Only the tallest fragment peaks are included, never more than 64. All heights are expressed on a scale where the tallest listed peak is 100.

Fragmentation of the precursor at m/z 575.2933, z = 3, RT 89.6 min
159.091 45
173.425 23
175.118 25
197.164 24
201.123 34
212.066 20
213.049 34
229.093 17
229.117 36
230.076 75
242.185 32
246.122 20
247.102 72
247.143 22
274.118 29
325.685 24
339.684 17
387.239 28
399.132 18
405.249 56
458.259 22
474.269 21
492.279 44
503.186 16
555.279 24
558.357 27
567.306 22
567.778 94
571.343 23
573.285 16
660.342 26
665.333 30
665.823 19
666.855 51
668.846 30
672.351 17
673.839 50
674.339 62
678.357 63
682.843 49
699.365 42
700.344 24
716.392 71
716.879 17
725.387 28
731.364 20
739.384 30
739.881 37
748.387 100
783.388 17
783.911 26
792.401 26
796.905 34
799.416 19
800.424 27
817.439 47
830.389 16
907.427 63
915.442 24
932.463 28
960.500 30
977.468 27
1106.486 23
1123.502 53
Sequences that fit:
1. KLYSWNDTDKLINN (99%)
Modifications: none
Formula: C77H118N20O25
Calculated mass: 1722.8577 Da
Error: +0.2 ppm
Matched intensity: 53%
Bonds covered: 10 of 13
Precursor neutral mass: 1722.858 Da
Fragment assignments: {"y2-17": 230.076, "y2": 247.102, "y6": 716.392, "b5": 678.357, "b7": 907.427, "b11-18^2 iso1": 674.339, "b3": 405.249, "b9": 1123.502, "b11-18^2": 673.839, "b11^2": 682.843, "y7": 817.439, "immonium W": 159.091, "b4": 492.279, "y6-17": 699.365, "b12^2 iso1": 739.881, "b2": 242.185, "b12^2": 739.384, "SW internal": 274.118, "y8": 932.463, "b3-18": 387.239, "b6": 792.401, "b5-18": 660.342, "y8-17": 915.442, "TDKL internal": 458.259, "b4-18": 474.269, "SW-28 internal": 246.122, "b5^2": 339.684, "y2-18": 229.093, "SWND internal": 503.186}

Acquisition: Experimental condition: material: cell lysate; treatment: vehicle (DMSO); time: 4 h. The digestion used trypsin. Measurements were performed with Orbitrap Fusion as the instrument.